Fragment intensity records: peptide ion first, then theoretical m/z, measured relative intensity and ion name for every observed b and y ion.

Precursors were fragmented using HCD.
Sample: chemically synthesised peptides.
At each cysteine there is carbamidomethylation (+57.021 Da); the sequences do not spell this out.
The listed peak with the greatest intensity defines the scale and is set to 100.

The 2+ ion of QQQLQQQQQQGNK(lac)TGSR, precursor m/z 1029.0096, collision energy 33
257.124 74 b2
319.172 70 y3
385.183 42 b3
420.220 39 y4
791.401 100 y7
919.459 51 y8
1047.518 87 y9
1175.576 98 y10
1303.635 81 y11
1431.693 77 y12
1559.752 80 y13

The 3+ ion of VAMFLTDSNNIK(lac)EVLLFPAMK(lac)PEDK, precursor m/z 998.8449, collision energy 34
147.113 14 y1
171.113 11 b2
262.140 25 y2
302.153 12 b3
449.222 7 b4
488.235 100 y4
494.244 14 y8 2+
562.306 9 b5
688.351 23 y5
703.853 12 b12 2+
778.380 5 b7
819.392 12 y6
865.412 5 b8
890.429 11 y7
979.455 6 b9
987.482 95 y8
1093.498 20 b10
1134.550 35 y9
1206.582 45 b11
1247.634 16 y10
1360.718 6 y11
1459.786 6 y12

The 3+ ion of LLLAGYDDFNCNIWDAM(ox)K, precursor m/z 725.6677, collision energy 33
147.113 22 y1
227.175 100 b2
294.148 22 y2
340.259 21 b3
365.185 37 y3
411.297 14 b4
480.212 50 y4
631.381 5 b6
666.292 95 y5
779.376 22 y6
861.435 15 b8
893.419 18 y7

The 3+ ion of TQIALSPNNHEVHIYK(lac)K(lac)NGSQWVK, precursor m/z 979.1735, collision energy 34
147.113 12 y1
230.114 100 b2
246.181 10 y2
343.198 31 b3
414.235 17 b4
432.261 6 y3
704.373 10 y6
818.416 15 y7
999.016 5 y15 2+
1018.532 11 y8
1056.037 6 y16 2+
1145.085 5 b19 2+
1161.585 22 y18 2+
1205.101 17 y19 2+
1205.591 21 b11
1218.648 8 y9
1261.643 5 y20 2+
1297.161 16 y21 2+
1304.659 6 b12
1353.703 12 y22 2+
1381.711 18 y10
1631.854 7 y12

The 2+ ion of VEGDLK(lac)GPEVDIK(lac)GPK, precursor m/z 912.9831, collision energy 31
147.113 7 y1
229.118 28 b2
244.166 5 y2
286.140 16 b3
301.187 17 y3
401.167 29 b4
501.303 20 y4
514.251 17 b5
527.793 4 y9 2+
556.303 3 y10 2+
606.293 1 b11 2+
614.387 13 y5
656.361 4 y11 2+
714.367 11 b6
729.414 7 y6
771.388 5 b7
828.483 7 y7
868.441 4 b8
957.525 2 y8
1054.578 45 y9
1111.599 100 y10
1311.715 30 y11
1424.800 3 y12
1596.848 4 y14

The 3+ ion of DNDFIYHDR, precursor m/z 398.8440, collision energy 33
175.119 61 y1
214.106 41 y3 2+
230.077 15 b2
290.146 33 y2
295.638 53 y4 2+
345.104 3 b3
352.180 18 y5 2+
427.205 73 y3
590.268 100 y4
703.352 27 y5
850.421 4 y6

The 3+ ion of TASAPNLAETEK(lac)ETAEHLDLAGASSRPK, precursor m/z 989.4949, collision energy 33
147.113 38 y1
173.092 88 b2
260.124 52 b3
574.331 37 y5
702.389 44 y7
773.426 64 y8
886.510 43 y9
1001.537 72 y10
1056.532 54 y19 2+
1114.621 33 y11
1121.053 42 y20 2+
1156.572 100 y21 2+
1213.114 45 y22 2+
1251.680 40 y12
1270.135 40 y23 2+
1318.662 73 y24 2+
1380.723 38 y13
1397.696 21 y26 2+
1451.760 32 y14
1552.808 19 y15

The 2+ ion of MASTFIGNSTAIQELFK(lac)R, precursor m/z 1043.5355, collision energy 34
175.119 39 y1
203.085 11 b2
375.235 8 y2
522.303 14 y3
538.233 5 b5
635.388 8 y4
892.489 22 y6
1005.573 18 y7
1076.610 13 y8
1177.658 21 y9
1264.690 24 y10
1378.733 25 y11
1435.754 100 y12
1548.838 35 y13
1695.906 9 y14

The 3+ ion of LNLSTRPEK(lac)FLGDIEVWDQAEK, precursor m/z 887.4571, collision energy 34
147.113 22 y1
228.134 100 b2
276.155 13 y2
341.218 19 b3
347.193 19 y3
428.250 8 b4
456.251 15 b8 2+
475.251 39 y4
556.309 12 b9 2+
590.278 43 y5
629.843 9 b10 2+
685.399 15 b6
686.385 11 b11 2+
772.409 12 b13 2+
776.357 76 y6
875.426 52 y7
875.438 52 y14 2+
911.495 25 b8
1004.468 50 y8
1093.560 32 b18 2+
1111.611 35 b9
1117.060 9 y18 2+
1117.552 36 y9
1160.576 19 y19 2+
1217.118 10 y20 2+
1232.579 12 y10
1258.679 41 b10
1274.140 7 y21 2+
1289.601 54 y11
1371.763 7 b11
1402.685 10 y12
1428.785 6 b12
1543.812 28 b13

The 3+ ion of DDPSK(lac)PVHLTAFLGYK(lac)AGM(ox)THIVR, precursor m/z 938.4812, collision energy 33
175.119 46 y1
231.061 8 b2
274.187 28 y2
328.114 7 b3
387.271 18 y3
450.740 13 y8 2+
524.330 20 y4
550.798 16 y9 2+
615.262 9 b5
625.378 17 y5
632.329 7 y10 2+
829.435 60 y7
900.472 100 y8
948.442 13 b8
957.486 7 b16 2+
1061.526 12 b9
1100.091 14 y19 2+
1100.588 68 y9
1233.611 24 b11
1263.651 22 y10
1320.673 56 y11
1380.679 19 b12
1433.757 10 y12
1493.763 7 b13
1550.785 14 b14

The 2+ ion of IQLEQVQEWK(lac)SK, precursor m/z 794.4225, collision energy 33
147.113 11 y1
234.145 18 y2
242.150 100 b2
355.234 18 b3
434.261 34 y3
484.277 5 b4
612.335 2 b5
620.340 33 y4
711.404 3 b6
749.383 20 y5
877.441 31 y6
976.510 27 y7
1104.568 19 y8
1233.611 31 y9
1346.695 38 y10
1474.754 1 y11

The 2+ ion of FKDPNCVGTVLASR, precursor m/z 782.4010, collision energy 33
175.119 26 y1
276.171 19 b2
333.188 9 y3
391.198 34 b3
446.272 11 y4
587.306 17 y11 2+
703.410 47 y7
802.478 21 y8
962.509 25 y9
1173.604 100 y11
1288.631 27 y12